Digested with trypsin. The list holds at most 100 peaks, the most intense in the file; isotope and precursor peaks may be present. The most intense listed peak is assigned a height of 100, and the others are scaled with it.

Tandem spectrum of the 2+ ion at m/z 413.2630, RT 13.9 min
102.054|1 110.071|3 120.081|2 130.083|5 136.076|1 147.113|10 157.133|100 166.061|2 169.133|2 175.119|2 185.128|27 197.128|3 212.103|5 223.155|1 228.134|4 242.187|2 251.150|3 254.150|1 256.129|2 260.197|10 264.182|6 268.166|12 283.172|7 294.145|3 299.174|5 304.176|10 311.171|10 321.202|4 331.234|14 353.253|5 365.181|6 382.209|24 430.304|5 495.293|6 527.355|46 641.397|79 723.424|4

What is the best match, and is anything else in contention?
AINPVAIK - firm, 99%

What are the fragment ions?
a2 at 157.13 | y6 at 641.40 | y5 at 527.36 | b2 at 185.13 | int. NPVA at 382.21 | y3 at 331.23 | int. PVA at 268.17 | int. NPV at 311.17 | y2 at 260.20 | y1 at 147.11 | b5 at 495.29 | y5^2+ at 264.18 | int. NP at 212.10 | y4 at 430.30 | b3 at 299.17 | int. IN at 228.13 | y6^2+ at 321.20 | int. PV at 197.13 | int. PV-28 at 169.13 | y2-18 at 242.19